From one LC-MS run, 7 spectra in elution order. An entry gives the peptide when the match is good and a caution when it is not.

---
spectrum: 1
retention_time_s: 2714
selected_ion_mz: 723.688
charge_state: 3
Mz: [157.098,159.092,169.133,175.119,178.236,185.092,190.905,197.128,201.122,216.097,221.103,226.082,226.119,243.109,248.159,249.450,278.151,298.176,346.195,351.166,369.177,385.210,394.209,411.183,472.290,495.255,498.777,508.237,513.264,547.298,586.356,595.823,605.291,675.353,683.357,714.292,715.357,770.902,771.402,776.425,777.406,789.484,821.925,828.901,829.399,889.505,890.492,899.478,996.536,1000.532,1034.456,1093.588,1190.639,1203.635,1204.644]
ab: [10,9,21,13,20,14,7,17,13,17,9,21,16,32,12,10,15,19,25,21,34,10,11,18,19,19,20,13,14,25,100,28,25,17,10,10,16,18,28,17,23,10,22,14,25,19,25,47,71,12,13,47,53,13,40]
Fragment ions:
y2 248.159
y5 586.356
y8 899.478
y9 996.536
y9++ 498.777
y10 1093.588
y10++ 547.298
y11 1190.639
y11++ 595.823
y15++ 828.901
b3 216.097
b6 513.264
b5-H2O 394.209
b6-H2O 495.255
internal PVT 298.176
internal SPVT 385.210
internal PPPTD 508.237
internal PPPPTD 605.291
y15++ isotope 829.399
Proposed peptides:
- GASPVTPS(+79.97)TTPPPPTDPQLTK | outside chance
- GASPVTPSTT(+79.97)PPPPTDPQLTK | outside chance
- GASPVTPST(+79.97)TPPPPTDPQLTK | outside chance
- GASPVT(+79.97)PSTTPPPPTDPQLTK | outside chance

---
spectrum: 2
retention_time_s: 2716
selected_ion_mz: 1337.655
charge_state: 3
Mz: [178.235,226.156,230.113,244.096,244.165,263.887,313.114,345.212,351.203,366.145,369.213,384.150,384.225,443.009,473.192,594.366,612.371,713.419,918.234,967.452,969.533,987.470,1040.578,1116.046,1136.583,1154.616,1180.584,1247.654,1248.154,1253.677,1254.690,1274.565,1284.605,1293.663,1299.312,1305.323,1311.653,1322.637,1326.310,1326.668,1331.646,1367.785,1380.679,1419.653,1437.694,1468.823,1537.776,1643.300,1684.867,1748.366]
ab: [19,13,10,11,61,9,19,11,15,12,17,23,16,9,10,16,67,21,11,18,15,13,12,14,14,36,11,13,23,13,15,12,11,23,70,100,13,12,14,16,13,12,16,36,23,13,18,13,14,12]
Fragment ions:
y2 244.165
y3 345.212
y6 612.371
y7 713.419
y9 969.533
y10 1040.578
y11 1154.616
y12 1253.677
y23++ 1247.654
b2 244.096
b5 473.192
b10 967.452
y2-H2O 226.156
y4-H2O 384.225
y6-H2O 594.366
y11-H2O 1136.583
y24-NH3++ 1322.637
b3-H2O 313.114
b4-H2O 384.150
b15-H3PO4 1419.653
b20-H3PO4++ 987.470
prec-H2O+++ 1331.646
internal QT 230.113
internal TPLG 369.213
y23++ isotope 1248.154
y12 isotope 1254.690
Proposed peptides:
- ENSAAPSPGRPQSAS(+79.97)PAKEEQKSETLVNAQQTPLGTPK | uncertain
- ENSAAPSPGRPQS(+79.97)ASPAKEEQKSETLVNAQQTPLGTPK | outside chance
- ENSAAPS(+79.97)PGRPQSASPAKEEQKSETLVNAQQTPLGTPK | outside chance

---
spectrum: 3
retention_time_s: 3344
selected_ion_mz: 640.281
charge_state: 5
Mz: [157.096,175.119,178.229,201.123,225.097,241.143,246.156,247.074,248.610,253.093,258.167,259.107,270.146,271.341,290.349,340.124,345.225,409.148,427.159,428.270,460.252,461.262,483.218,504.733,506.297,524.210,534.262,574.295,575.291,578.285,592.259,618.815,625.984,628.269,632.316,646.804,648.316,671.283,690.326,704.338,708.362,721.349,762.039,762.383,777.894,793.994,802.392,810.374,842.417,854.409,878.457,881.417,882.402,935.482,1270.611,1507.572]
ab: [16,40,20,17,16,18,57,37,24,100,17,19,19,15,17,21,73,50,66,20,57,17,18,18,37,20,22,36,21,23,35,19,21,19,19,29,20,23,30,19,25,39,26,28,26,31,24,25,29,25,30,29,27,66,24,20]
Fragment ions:
y1 175.119
y2 246.156
y3 345.225
y4 460.252
y5 574.295
y11++ 646.804
b2 253.093
b3 340.124
b4 427.159
b5 524.210
b6 671.283
b4-H2O 409.148
a2 225.097
Proposed peptides:
- DHSSPFYS(+79.97)PSHNGLLADHHESLDNDVAR | favoured
- DHSSPFYSPS(+79.97)HNGLLADHHESLDNDVAR | outside chance

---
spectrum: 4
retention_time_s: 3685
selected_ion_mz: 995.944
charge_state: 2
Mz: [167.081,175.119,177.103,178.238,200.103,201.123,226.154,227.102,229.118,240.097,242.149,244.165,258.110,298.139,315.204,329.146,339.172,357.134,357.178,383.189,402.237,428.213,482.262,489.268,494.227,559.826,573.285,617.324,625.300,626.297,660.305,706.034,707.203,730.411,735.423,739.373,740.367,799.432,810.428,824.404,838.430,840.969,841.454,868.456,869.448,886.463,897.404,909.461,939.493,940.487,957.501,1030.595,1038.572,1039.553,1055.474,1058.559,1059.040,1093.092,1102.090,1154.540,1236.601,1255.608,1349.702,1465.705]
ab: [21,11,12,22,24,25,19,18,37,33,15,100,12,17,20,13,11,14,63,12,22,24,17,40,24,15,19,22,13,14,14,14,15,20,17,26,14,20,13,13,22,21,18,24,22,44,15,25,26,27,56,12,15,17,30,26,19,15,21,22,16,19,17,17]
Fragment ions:
y2 244.165
y3 315.204
y4 402.237
y5 489.268
y6 617.324
y7 730.411
y8 897.404
y10 1055.474
y11 1154.540
b2 229.118
b3 357.178
b4 428.213
y2-H2O 226.154
y8-H3PO4 799.432
y9-H3PO4 886.463
y10-H3PO4 957.501
y14-H3PO4 1465.705
b3-H2O 339.172
b7-H3PO4 739.373
b8-H3PO4 838.430
b9-H3PO4 909.461
a2 201.123
internal QA 200.103
internal EQ-H2O 240.097
internal LQ 242.149
internal EQ 258.110
internal EQA 329.146
Proposed peptides:
- VEQALS(+79.97)EVASS(+79.97)LQSSAPK | secure

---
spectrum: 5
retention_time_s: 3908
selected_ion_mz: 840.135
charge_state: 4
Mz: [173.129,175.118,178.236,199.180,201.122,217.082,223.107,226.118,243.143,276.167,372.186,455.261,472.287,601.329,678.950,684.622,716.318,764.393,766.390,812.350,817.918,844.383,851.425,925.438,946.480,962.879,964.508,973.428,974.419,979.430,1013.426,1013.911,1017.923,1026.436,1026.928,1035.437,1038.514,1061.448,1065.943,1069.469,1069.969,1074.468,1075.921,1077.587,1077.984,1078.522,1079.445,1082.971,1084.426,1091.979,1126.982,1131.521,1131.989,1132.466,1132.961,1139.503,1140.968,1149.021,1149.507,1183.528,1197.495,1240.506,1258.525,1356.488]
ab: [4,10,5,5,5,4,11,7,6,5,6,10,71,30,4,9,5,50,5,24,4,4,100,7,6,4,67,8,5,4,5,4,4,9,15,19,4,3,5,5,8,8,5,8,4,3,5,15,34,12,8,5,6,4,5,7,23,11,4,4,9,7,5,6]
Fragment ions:
y1 175.118
y2 276.167
y4 472.287
y5 601.329
y6 764.393
y7 851.425
y8 964.508
y9 1077.587
b2 243.143
b3 372.186
b6 716.318
b7 844.383
b8 973.428
b9 1074.468
b11 1356.488
b17++ 1026.928
b18++ 1084.426
b19++ 1140.968
b20++ 1197.495
y4-NH3 455.261
b2-NH3 226.118
b11-H3PO4 1258.525
b18-H3PO4++ 1035.437
b18-NH3++ 1075.921
b19-H3PO4++ 1091.979
b19-NH3++ 1132.466
internal LS-CO 173.129
internal LS 201.122
internal SE 217.082
b19-NH3++ isotope 1132.961
Proposed peptides:
- NKEQSEQETS(+79.97)DPERGQEDLILSYEPVTR | probable
- NKEQSEQET(+79.97)SDPERGQEDLILSYEPVTR | outside chance

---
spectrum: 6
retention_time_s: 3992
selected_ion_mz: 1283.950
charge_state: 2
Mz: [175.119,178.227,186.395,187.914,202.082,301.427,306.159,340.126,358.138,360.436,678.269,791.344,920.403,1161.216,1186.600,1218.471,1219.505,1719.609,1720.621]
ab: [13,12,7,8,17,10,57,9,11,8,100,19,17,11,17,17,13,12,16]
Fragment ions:
y1 175.119
y2 306.159
y5 678.269
y6 791.344
y7 920.403
b2 202.082
y11-H3PO4 1218.471
b4-H2O 358.138
Proposed peptides:
- SNSSYLGS(+79.97)DEMGS(+79.97)GDELPC(+57.02)DMR | outside chance
- SNSS(+79.97)YLGSDEMGS(+79.97)GDELPC(+57.02)DMR | outside chance
- SNS(+79.97)SYLGSDEMGS(+79.97)GDELPC(+57.02)DMR | outside chance
- SNSSY(+79.97)LGSDEMGS(+79.97)GDELPC(+57.02)DMR | outside chance

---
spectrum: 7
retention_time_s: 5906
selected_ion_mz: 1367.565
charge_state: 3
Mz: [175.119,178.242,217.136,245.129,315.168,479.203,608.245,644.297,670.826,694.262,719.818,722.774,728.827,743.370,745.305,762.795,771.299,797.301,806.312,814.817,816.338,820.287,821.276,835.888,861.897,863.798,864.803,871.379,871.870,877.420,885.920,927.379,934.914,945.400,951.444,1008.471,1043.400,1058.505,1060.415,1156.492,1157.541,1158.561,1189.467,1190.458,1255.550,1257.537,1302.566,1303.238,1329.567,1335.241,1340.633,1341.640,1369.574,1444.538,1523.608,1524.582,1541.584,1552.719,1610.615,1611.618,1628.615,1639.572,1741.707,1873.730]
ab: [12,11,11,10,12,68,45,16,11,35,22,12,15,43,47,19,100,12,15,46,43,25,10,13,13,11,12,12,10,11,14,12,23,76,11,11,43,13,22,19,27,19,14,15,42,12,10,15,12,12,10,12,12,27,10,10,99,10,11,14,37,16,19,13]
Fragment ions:
y1 175.119
y4 479.203
y5 608.245
y6 745.305
y7 816.338
y8 945.400
y9 1060.415
y10 1189.467
y14 1639.572
y14++ 820.287
y15++ 863.798
b9 1043.400
b10 1156.492
b11 1255.550
b12 1369.574
b13++ 728.827
b15++ 835.888
y2-NH3 245.129
y8-H2O 927.379
y12-H3PO4++ 694.262
y13-H3PO4 1444.538
y13-H3PO4++ 722.774
y14-H3PO4 1541.584
y14-H3PO4++ 771.299
y15-H3PO4 1628.615
y15-H3PO4++ 814.817
y16-H3PO4 1741.707
b6-H3PO4 644.297
b7-H3PO4 743.370
b10-H3PO4 1058.505
b13-H2O++ 719.818
b14-NH3 1552.719
b17-H2O++ 934.914
internal NSL 315.168
Proposed peptides:
- TETRSS(+79.97)VSDLVNSLTSEMLMLSPGS(+79.97)EEDEAHEGC(+57.02)SR | uncertain
- TETRS(+79.97)SVSDLVNSLTSEMLMLSPGS(+79.97)EEDEAHEGC(+57.02)SR | outside chance
- TET(+79.97)RSSVSDLVNSLTSEMLMLSPGS(+79.97)EEDEAHEGC(+57.02)SR | outside chance
- T(+79.97)ETRSSVSDLVNSLTSEMLMLSPGS(+79.97)EEDEAHEGC(+57.02)SR | outside chance

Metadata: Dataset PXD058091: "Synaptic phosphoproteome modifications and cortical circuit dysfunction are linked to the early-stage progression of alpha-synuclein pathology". The specimen is from Mus musculus. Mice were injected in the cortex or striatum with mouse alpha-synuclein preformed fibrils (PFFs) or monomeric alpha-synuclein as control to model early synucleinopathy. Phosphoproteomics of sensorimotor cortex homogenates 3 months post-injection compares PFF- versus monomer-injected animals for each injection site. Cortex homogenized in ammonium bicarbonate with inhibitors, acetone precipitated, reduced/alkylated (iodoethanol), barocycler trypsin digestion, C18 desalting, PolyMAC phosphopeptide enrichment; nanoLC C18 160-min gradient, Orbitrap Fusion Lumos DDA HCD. Sample details: strain: C57; material: sensorimotor cortex homogenate; treatment: alpha-synuclein preformed fibrils; time: 3 months post-injection; extract: phosphopeptide enrichment (PolyMAC). Enzymatic digestion was performed using trypsin. Which instrument and fragmentation? Orbitrap Fusion Lumos and HCD.